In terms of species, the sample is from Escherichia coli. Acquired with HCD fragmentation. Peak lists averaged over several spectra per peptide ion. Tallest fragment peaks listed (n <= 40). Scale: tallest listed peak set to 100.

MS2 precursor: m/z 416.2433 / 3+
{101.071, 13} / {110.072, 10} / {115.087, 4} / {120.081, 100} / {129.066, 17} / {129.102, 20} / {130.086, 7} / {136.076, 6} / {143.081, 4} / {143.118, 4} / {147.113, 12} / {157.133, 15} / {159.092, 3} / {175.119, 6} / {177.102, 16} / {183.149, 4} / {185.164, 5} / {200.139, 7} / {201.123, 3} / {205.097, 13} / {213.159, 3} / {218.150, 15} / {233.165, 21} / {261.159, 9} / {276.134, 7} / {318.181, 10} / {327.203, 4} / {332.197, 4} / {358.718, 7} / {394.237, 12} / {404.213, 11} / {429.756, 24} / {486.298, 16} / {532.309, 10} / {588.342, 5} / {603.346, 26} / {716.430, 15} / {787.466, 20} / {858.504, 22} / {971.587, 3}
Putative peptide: AGFLAAIAKGEAK [99%]
Modifications: none; Theoretical neutral mass: 1245.7081 Da; Share of listed intensity explained: 89%; Cleavages seen: 11 of 12; From protein: Aconitate hydratase B (acnB, P36683); Location: 65-77
Peak labels: {"y1": 147.113, "y2": 218.150, "y4": 404.213, "y5": 532.309, "y6": 603.346, "y7": 716.430, "y7++": 358.718, "y8": 787.466, "y8++": 394.237, "y9": 858.504, "y9++": 429.756, "y10": 971.587, "y10++": 486.298, "y12++": 588.342, "b2": 129.066, "b3": 276.134, "y1-H2O": 129.102, "y1-NH3": 130.086, "y2-H2O": 200.139, "y2-NH3": 201.123, "a2": 101.071, "AA-CO internal": 115.087, "AA internal": 143.081, "GF-CO internal": 177.102, "GF internal": 205.097, "FL-CO internal": 233.165, "FL internal": 261.159, "GFL internal": 318.181, "AAIA internal": 327.203, "FLA internal": 332.197, "immonium F": 120.081}